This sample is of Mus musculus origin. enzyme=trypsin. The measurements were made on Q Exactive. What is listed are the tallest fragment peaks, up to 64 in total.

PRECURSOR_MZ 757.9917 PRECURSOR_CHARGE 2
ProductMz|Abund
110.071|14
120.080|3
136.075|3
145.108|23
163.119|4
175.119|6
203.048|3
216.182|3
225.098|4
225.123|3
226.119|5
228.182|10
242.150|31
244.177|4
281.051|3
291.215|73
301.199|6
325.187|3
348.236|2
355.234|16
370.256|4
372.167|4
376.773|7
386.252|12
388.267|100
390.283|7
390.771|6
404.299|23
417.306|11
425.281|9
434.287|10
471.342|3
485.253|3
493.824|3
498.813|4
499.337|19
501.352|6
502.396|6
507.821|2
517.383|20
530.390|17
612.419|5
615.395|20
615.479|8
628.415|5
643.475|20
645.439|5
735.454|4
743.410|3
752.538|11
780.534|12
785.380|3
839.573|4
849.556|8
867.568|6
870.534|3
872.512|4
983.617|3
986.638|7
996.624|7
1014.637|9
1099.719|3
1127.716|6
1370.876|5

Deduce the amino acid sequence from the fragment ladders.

Taking the precursor at m/z 757.9917 with its charge of 2+, we get a neutral mass of 1513.969 Da.

From a start of water plus a proton (19.018), the y ions read from the C-terminal end:
y1 291.215: +272.197 = K(+144.10)
y2 388.267: +97.052 = P
y3 501.352: +113.085 = L/I
y5 735.454: +234.102 = tentatively A + Y, or F + S, or H + P, order unknown
y6 872.512: +137.058 = H
The gap from the last y ion to the whole peptide (MH+) is 642.46, which corresponds to a gap, not read here

b ions, from the N-terminus, starting at a proton (1.007):
b1 417.306: +416.299 = K(+144.10) with the terminal +144.10
b2 530.390: +113.084 = L/I
b3 643.475: +113.085 = L/I
b4 780.534: +137.059 = H
b5 867.568: +87.034 = S
b6 1014.637: +147.069 = F
b7 1127.716: +113.079 = L/I
Delta (MH+ - H2O - last b): 369.25 = tentatively K(+144.10) + P, order unknown

Matched peptide: [iTRAQ4plex]-K[iTRAQ4plex]LLHSFLPK[iTRAQ4plex]. Calculated mass: 1513.971 Da. Caveat: nothing in these steps tells L from I.

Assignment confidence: confident
Labelled peaks:
110.07 → imm. H
120.08 → imm. F
145.11 → tag ion
225.10 → int(HS)
291.22 → y1
370.26 → y2-18
372.17 → int(HSF)
388.27 → y2
390.77 → b4^2+
417.31 → b1
425.28 → b5-18^2+
434.29 → b5^2+
485.25 → int(LHSF)
498.81 → b6-18^2+
501.35 → y3
502.40 → a2
507.82 → b6^2+
530.39 → b2
615.48 → a3
643.48 → b3
735.45 → y5
752.54 → a4
780.53 → b4
839.57 → a5
849.56 → b5-18
867.57 → b5
872.51 → y6
986.64 → a6
996.62 → b6-18
1014.64 → b6
1099.72 → a7
1127.72 → b7